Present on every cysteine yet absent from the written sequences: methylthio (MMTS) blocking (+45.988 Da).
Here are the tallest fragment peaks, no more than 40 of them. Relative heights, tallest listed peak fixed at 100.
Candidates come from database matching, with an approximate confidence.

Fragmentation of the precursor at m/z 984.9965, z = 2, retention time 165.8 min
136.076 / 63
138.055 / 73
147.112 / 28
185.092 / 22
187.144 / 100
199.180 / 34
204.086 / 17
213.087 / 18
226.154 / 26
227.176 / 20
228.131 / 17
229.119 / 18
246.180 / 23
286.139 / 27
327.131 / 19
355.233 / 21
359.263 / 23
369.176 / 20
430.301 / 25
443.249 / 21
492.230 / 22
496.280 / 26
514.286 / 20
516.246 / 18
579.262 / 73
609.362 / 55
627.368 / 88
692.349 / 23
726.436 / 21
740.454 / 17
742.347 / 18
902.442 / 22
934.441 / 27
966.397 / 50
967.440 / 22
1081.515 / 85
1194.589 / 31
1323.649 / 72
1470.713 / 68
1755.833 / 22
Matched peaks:
147.112,y1 +K
492.230,y4 +SEE
579.262,y5 +S
692.349,y6 +L
934.441,y8 +NQ
1081.515,y9 +F
1194.589,y10 +L
1323.649,y11 +E
1470.713,y12 +F
369.176,b4-NH3
187.144,a2
Plausible peptides:
1. TLNGLFELFNQLSSEEK, probability 0.99
Modified residues: none; Elemental formula: C88H137N21O30; Theoretical neutral mass: 1967.9840 Da; Intensity explained: 39%; Bond coverage: 9 of 16; Protein match: Probable phosphoglycerate mutase PMU1 (PMU1, P36069); Protein positions: 231-247; Stretches of unproven order: T1-L5, N10-Q11, S14-E16

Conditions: The sample analysed here came from Saccharomyces cerevisiae. Conditions of this sample: material: whole cell lysate, affinity pulldown eluate; medium: YPD; time: mid-exponential phase. The peptides come from proteins digested with trypsin. The spectra were recorded on Q Exactive.